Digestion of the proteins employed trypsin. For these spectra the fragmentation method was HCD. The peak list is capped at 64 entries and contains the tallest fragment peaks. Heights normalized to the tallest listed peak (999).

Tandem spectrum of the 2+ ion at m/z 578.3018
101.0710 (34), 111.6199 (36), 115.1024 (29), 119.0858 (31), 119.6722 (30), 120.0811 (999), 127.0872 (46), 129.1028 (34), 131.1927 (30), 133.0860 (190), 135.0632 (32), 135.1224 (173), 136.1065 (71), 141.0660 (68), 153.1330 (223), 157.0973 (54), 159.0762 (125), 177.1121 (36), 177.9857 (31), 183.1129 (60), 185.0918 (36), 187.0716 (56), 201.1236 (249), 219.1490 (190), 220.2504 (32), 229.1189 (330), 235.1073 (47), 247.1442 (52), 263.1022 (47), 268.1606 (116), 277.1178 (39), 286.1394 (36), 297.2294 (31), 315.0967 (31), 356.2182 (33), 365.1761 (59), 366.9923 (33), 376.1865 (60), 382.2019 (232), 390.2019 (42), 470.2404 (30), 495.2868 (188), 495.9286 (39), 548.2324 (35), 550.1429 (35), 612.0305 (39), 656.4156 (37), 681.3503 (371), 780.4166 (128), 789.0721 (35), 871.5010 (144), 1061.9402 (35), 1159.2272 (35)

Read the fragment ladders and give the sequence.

The neutral mass is 1154.589 Da for the 2+ precursor at m/z 578.3018.

Reading the y ions from the C-terminus, with water plus a proton (19.018) as the start:
y1 153.1330: +134.1152 = K(+6.02)
y2 268.1606: +115.0276 = D
y3 382.2019: +114.0413 = N
y4 495.2868: +113.0849 = L/I
y? 681.3503: +186.0635 = possibly W, or A + D, or E + G
y? 780.4166: +99.0663 = V
MH+ minus the last y ion: 375.18 = a gap that this step does not resolve

Reading the b ions from the N-terminus, with a proton (1.007) as the start:
b2 229.1189: +228.1116 = possibly D + L/I, or E + V, or M + P
b3 376.1865: +147.0676 = F

Putting the steps together: <228.1116>FV<186.0635>LNDK(+6.02). This is not a full sequence. Read L as L or I.

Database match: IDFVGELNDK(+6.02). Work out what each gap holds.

ID weighs 228.111, for the gap of 228.1116.
GE weighs 186.064, for the gap of 186.0635.
The peptide's calculated mass is 1154.591 Da.

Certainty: secure
Assigned peaks:
ion	m/z
y1 +K(+6.02)	153.1330
y2 +D	268.1606
y3 +N	382.2019
y4 +L	495.2868
y6 +GE	681.3503
y7 +V	780.4166
b2 +ID	229.1189
b3 +F	376.1865
y1-H2O	135.1224
y1-NH3	136.1065
y3-NH3	365.1761
a2	201.1236
internal VG-CO	129.1028
internal VG	157.0973
internal GE-CO	159.0762
internal GE	187.0716
internal FV-CO	219.1490
internal DF-CO	235.1073
internal FV	247.1442
internal DF	263.1022
internal VGE	286.1394
F immonium	120.0811